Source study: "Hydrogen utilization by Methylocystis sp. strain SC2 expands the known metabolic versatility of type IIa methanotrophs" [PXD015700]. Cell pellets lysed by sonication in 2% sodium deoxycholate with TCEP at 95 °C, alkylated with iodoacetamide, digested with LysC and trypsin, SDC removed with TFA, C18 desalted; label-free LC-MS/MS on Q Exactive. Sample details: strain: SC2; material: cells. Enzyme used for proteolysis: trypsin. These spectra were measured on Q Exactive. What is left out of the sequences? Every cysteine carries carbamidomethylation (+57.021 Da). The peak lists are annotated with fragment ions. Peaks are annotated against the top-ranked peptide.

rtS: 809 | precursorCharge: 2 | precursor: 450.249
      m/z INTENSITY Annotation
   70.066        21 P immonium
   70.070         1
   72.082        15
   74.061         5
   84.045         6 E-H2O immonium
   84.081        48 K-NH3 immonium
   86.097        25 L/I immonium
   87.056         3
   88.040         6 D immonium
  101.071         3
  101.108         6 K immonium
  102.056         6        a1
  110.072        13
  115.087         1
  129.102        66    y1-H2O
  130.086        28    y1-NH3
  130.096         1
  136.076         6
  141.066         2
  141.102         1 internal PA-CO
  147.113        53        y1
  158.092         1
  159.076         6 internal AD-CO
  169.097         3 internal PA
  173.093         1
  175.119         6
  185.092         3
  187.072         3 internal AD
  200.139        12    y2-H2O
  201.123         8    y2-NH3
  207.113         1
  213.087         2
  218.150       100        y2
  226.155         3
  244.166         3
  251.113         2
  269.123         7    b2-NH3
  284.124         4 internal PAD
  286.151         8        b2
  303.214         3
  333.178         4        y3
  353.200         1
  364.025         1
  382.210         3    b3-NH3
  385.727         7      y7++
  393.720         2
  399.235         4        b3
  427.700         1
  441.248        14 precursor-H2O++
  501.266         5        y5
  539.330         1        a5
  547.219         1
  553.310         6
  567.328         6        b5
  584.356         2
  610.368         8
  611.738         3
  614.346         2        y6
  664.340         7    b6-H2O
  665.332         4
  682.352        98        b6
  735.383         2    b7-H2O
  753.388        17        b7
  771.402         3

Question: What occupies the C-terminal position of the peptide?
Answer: K = lysine.

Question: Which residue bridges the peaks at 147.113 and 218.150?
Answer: Observed difference: 71.037. Matching residue: alanine (A). Residue mass: 71.037.

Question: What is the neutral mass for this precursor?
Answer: Computed: 898.483 Da. Method: (m/z − 1.00728) × 2.

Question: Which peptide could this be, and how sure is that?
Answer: ERLPADAK (confidence 99%)

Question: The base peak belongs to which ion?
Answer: The peak at m/z 218.150 comes from y2, that is, the last 2 residues (AK), charge 1+.

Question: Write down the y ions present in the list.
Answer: y1, y2, y3, y5, y6 and y7.